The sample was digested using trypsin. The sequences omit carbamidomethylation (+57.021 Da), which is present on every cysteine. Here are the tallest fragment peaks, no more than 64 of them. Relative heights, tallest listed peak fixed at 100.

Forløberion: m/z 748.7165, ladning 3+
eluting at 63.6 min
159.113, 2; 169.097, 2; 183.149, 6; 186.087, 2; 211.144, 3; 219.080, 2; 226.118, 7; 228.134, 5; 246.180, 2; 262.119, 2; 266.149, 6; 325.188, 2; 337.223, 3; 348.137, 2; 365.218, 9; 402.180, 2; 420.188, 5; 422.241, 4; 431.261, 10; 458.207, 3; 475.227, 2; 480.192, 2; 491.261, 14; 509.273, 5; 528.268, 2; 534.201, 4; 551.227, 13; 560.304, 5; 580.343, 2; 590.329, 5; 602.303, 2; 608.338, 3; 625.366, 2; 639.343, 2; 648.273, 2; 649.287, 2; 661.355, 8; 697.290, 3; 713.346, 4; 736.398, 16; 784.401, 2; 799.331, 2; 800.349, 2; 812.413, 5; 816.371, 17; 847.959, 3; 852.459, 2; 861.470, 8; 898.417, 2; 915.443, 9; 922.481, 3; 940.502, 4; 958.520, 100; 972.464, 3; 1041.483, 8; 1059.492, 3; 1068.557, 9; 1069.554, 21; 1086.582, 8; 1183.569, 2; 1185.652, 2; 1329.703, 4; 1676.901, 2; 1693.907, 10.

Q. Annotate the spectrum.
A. y2 (246.180), y4 (431.261), y5 (560.304), y6 (661.355), y8 (861.470), y9 (958.520), y10 (1086.582), y11 (1185.652), y13 (1329.703), y17 (1693.907), b2 (219.080), b4 (480.192), b5 (551.227), b6 (648.273), b8 (816.371), b9 (915.443), b10 (972.464), b11 (1059.492), y9-H2O (940.502), y10-H2O (1068.557), y10-NH3 (1069.554), y17-NH3 (1676.901), b3-H2O (348.137), b5-NH3 (534.201), b9-NH3 (898.417), b11-H2O (1041.483), internal AP (169.097), internal PL-CO (183.149), internal NA (186.087), internal PL (211.144), internal QP (226.118), internal VQ (228.134), internal FN (262.119), internal APP (266.149), internal VQP (325.188), internal PPAV (365.218), internal SFNA (420.188), internal PPAVG (422.241), internal PPAVGS (509.273), internal PLSTE (528.268)

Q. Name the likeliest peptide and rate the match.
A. MSFNAPPAVGSVQPLSTEGQVK
Conf.: 99%

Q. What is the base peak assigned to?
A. m/z: 958.520 | Ion: y9 | Description: the last 9 residues (PLSTEGQVK), charge 1+

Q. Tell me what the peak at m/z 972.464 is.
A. The peak at m/z 972.464 is assigned to b10, which represents the first 10 residues (MSFNAPPAVG), charge 1+.